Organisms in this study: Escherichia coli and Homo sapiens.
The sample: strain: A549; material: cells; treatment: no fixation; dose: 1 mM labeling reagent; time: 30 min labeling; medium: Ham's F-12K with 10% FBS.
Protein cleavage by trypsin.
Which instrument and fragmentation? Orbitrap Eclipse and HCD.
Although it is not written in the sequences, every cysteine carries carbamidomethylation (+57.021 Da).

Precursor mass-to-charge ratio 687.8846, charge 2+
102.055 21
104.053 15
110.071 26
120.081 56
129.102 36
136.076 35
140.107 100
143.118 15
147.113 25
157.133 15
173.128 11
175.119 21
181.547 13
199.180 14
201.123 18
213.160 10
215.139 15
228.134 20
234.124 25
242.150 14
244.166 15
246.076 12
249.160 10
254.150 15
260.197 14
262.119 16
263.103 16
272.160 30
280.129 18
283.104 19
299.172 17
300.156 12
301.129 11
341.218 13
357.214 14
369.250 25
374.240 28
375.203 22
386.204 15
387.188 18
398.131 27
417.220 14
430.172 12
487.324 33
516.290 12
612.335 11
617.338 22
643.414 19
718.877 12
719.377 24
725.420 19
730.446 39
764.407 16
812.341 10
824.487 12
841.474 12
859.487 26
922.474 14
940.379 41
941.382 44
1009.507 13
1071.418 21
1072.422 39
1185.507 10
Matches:
1) LAK[+56.0262]ADGIVSK[+56.0262]NF	low, 40%
Measured neutral mass: 1373.755 Da
Fragment annotation: 120.081 imm(F) | 157.133 a2 | 262.119 y2-H2O | 263.103 y2-NH3 | 280.129 y2 | 369.250 b3 | 612.335 b6 | 725.420 b7 | 824.487 b8